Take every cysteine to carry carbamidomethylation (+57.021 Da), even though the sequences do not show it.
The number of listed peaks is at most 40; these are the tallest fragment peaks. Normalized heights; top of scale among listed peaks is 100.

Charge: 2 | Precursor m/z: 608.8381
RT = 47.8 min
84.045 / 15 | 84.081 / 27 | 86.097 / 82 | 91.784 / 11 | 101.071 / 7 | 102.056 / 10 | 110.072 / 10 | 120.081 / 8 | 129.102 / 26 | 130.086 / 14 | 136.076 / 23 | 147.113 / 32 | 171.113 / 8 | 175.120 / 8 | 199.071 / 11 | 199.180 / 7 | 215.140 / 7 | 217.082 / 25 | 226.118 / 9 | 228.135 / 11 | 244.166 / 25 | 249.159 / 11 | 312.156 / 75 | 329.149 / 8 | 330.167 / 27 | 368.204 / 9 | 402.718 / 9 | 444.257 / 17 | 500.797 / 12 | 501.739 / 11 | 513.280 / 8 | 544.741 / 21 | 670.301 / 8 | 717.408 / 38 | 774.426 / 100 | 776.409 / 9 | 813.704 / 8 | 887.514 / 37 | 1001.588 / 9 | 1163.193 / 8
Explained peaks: {"imm(K-NH3)": 84.081, "imm(L/I)": 86.097, "y1-H2O": 129.102, "y1-NH3": 130.086, "imm(Y)": 136.076, "y1": 147.113, "int. LG": 171.113, "b2-H2O": 199.071, "int. TL": 215.140, "b2": 217.082, "b3-H2O": 312.156, "b3": 330.167, "int. GPGR": 368.204, "y8²⁺": 444.257, "y9²⁺": 500.797, "y6": 717.408, "y7": 774.426, "y8": 887.514}
Top hit: DTLLGPGRPYK (very strong, 99%)
Modifications: none; Elemental formula: C55H89N15O16; Monoisotopic mass: 1215.6612 Da; Mass error: +0.4 ppm; Explained intensity: 71%; Cleavages seen: 5 of 10; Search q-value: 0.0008; Residues the ladder does not order: D1-T2, P6-Y10

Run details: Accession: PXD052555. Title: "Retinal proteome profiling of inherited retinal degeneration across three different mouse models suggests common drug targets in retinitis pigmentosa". The sample is from Mus musculus. Recorded for this sample: material: retina; genotype: wild type; health: healthy; time: postnatal day 38; setting: dark rearing to postnatal day 28, then cyclic light rearing for 9 days; sex: male. Protein cleavage by trypsin. Acquired on Q Exactive with HCD.